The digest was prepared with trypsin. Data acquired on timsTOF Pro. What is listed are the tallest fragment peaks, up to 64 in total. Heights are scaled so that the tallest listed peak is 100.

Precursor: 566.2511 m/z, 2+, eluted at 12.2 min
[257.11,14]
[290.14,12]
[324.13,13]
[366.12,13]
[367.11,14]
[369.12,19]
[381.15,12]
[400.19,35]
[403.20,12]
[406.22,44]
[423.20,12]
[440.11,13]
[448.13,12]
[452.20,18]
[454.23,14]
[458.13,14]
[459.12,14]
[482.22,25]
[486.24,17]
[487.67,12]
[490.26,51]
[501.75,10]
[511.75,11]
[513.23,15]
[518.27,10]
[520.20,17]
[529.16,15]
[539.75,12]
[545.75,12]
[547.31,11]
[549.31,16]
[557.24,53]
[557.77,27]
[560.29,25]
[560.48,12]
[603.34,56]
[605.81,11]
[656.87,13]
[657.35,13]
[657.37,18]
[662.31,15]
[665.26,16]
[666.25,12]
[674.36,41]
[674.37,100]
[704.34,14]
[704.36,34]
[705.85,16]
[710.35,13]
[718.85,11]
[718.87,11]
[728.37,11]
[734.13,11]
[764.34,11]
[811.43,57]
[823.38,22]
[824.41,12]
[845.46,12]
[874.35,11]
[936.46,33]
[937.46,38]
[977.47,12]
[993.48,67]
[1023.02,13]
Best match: C(+57.02)C(+57.02)HAISLDR (prob. 99%)
Modified residues: carbamidomethylation on C1 and carbamidomethylation on C2
Intensity explained: 27%
Specificity: one end was not made by the enzyme
Peak assignments: {"674.37": "y6", "811.43": "y7", "603.34": "y5", "490.26": "y4", "406.22": "y7++", "486.24": "y8++", "529.16": "b4", "440.11": "b3-H2O", "657.35": "y6-NH3"}